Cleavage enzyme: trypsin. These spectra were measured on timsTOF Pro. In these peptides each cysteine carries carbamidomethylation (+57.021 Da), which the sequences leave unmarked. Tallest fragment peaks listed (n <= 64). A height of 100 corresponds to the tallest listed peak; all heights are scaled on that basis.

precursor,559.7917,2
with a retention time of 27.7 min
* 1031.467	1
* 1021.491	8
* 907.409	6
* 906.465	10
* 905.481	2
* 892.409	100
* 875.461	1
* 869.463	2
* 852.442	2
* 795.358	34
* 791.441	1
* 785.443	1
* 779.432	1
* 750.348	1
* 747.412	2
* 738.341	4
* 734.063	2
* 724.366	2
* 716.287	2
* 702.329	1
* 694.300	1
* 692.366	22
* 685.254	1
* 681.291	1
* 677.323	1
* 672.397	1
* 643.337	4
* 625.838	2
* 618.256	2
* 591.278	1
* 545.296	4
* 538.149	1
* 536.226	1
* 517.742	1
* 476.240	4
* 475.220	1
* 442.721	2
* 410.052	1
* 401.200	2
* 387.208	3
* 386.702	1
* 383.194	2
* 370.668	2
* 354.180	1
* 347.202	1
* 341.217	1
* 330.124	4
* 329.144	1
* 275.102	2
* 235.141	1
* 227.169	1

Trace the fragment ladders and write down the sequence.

The 2+ precursor ion, m/z 559.7917, has neutral mass 1117.569 Da.

Reading from the C-terminal end, the y series starts at water plus a proton (19.018):
y(n) 347.202: +328.184 = an unresolved gap
y(n) 476.240: +129.038 = E
y(n) 591.278: +115.038 = D
y(n) 738.341: +147.063 = F
y(n) 795.358: +57.017 = G
y(n) 892.409: +97.051 = P
Last y ion to whole peptide (MH+): 226.17 = a mass that would fit L/I + L/I

These singly charged ions give only part of the sequence: (226.17 Da)PGFDE(328.184 Da).

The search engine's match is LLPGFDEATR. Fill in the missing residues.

LL accounts for the 226.17 gap (calc. 226.168).
ATR accounts for the 328.184 gap (calc. 328.186).
Whole peptide: calculated 1117.577 Da, measured 1117.569.

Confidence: 0.99
Fragment matches:
- 347.202: y3
- 476.240: y4
- 591.278: y5
- 738.341: y6
- 795.358: y7
- 892.409: y8
- 643.337: b6